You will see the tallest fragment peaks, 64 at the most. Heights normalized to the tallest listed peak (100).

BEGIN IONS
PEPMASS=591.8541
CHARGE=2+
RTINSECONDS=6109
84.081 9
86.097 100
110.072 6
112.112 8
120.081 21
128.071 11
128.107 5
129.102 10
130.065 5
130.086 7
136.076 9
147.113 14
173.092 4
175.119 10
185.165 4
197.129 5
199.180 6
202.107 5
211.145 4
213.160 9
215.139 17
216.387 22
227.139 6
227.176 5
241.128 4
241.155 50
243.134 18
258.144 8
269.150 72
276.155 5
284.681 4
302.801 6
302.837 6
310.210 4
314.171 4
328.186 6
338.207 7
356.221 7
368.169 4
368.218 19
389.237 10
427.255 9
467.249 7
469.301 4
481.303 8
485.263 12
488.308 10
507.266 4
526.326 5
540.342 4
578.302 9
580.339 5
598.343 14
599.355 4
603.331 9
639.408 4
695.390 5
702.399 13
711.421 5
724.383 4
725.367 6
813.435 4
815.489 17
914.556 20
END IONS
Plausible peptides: {"[+26.0157]-IEVLVDVLEK": 0.85}
PTMs: an acetaldehyde adduct on the N-terminus | Precursor error: +2.5 ppm | Intensity explained: 64% | Bonds covered: 8 of 9 | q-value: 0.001 | Taxon: Mus musculus | Order taken from the database: I1-E2
Peak assignments: 84.081 [Imm-K-NH3], 86.097 [Imm-L/I], 112.112 [a1+], 129.102 [y1-H2O+], 130.086 [y1-NH3+], 147.113 [y1+], 185.165 [internal-VL-CO], 213.160 [internal-VL], 215.139 [internal-LE-CO], 241.155 [a2+], 243.134 [internal-LE], 258.144 [y2-H2O+], 269.150 [b2+], 276.155 [y2+], 314.171 [internal-VDV], 328.186 [internal-LVD], 368.218 [b3+], 389.237 [y3+], 427.255 [internal-VLVD], 481.303 [b4+], 488.308 [y4+], 603.331 [y5+], 695.390 [b6+], 702.399 [y6+], 815.489 [y7+], 914.556 [y8+]

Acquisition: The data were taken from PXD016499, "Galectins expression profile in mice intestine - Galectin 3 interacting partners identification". Sample organism: Mus musculus. Recorded for this sample: strain: C57BL/6; material: jejunum enterocytes. For digestion, trypsin was used. MS/MS fragmentation: HCD.